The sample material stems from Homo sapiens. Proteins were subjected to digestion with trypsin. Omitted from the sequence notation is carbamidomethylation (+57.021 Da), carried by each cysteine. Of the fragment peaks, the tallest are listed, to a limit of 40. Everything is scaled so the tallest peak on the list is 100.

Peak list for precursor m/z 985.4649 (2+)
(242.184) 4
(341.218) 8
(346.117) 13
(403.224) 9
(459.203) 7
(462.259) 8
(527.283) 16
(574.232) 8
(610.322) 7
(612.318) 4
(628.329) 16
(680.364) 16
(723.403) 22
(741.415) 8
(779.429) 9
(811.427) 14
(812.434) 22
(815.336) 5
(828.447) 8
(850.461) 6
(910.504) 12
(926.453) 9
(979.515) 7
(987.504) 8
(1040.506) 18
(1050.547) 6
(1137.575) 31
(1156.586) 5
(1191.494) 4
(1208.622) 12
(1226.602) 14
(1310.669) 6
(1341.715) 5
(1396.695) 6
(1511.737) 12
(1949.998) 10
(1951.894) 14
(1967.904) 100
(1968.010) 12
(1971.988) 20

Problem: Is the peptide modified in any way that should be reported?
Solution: No, nothing to report.

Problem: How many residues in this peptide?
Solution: Length: 19 residues.

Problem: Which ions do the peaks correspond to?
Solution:
b3	346.117
b4	459.203
y4	462.259
b5	574.232
y6	680.364
y7	779.429
b8-H2O	815.336
y8	850.461
y9	979.515
y10	1050.547
y11	1137.575
b12	1191.494
y12	1208.622
y14	1396.695
y15	1511.737

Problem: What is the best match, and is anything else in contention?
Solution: ANCIDSTASAEAVFASEVK (confidence 99%)